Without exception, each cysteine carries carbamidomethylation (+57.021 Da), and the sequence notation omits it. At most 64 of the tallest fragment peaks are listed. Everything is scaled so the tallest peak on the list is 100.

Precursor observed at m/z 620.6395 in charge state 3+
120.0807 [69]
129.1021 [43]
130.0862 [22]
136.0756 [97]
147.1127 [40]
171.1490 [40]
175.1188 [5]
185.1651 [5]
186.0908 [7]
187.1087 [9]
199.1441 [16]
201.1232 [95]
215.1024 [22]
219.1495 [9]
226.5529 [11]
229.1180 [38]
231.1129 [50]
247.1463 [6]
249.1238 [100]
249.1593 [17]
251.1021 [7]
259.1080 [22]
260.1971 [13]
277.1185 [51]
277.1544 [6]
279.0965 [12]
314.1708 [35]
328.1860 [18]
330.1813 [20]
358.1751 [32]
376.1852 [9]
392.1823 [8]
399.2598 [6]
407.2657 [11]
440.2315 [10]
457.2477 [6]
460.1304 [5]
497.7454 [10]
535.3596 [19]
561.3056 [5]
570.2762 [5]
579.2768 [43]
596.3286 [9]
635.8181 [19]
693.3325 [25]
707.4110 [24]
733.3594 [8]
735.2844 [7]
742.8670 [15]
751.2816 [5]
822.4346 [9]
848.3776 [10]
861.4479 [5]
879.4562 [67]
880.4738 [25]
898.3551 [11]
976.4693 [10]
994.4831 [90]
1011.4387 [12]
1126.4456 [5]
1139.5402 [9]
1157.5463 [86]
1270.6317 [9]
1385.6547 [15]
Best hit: EFVVDIYDGDGDKFLK (99%)
PTMs: none
Formula: C86H126N18O28
Matched intensity: 87%
Observed mass: 1858.897 Da
Specificity: one end was not made by the enzyme
Order not fixed by the main ion series: E1-F2, G11-D12
Interpreted peaks: 120.0807 imm. F; 129.1021 y1-H2O; 130.0862 y1-NH3; 136.0756 imm. Y; 147.1127 y1; 171.1490 internal VV-CO; 187.1087 internal VD-CO; 199.1441 internal VV; 201.1232 internal DI-CO; 215.1024 internal VD; 219.1495 internal FV-CO; 229.1180 internal DI; 247.1463 internal FV; 249.1238 a2; 249.1593 internal IY-CO; 251.1021 internal YD-CO; 259.1080 b2-H2O; 260.1971 y2; 277.1185 b2; 277.1544 internal IY; 279.0965 internal YD; 314.1708 internal VVD; 328.1860 internal VDI; 358.1751 b3-H2O; 376.1852 b3; 392.1823 internal DIY; 407.2657 y3; 440.2315 y8^2; 457.2477 b4-H2O; 497.7454 y9^2; 535.3596 y4; 570.2762 y10-H2O^2; 579.2768 y10^2; 635.8181 y11^2; 693.3325 y12^2; 707.4110 y6; 742.8670 y13^2; 822.4346 y7; 861.4479 y8-H2O; 879.4562 y8; 976.4693 y9-H2O; 994.4831 y9; 1139.5402 y10-H2O; 1157.5463 y10; 1270.6317 y11; 1385.6547 y12

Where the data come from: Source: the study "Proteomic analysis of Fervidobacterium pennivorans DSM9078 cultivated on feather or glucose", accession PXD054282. The sample was sourced from Fervidobacterium pennivorans DSM 9078. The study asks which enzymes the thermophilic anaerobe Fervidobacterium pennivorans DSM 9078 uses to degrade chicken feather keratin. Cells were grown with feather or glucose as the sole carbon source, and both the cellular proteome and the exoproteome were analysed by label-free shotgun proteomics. The sample: strain: DSM 9078; genome: CP003260. The proteins had been digested by trypsin. Measurements were performed with Orbitrap Exploris 480 as the instrument.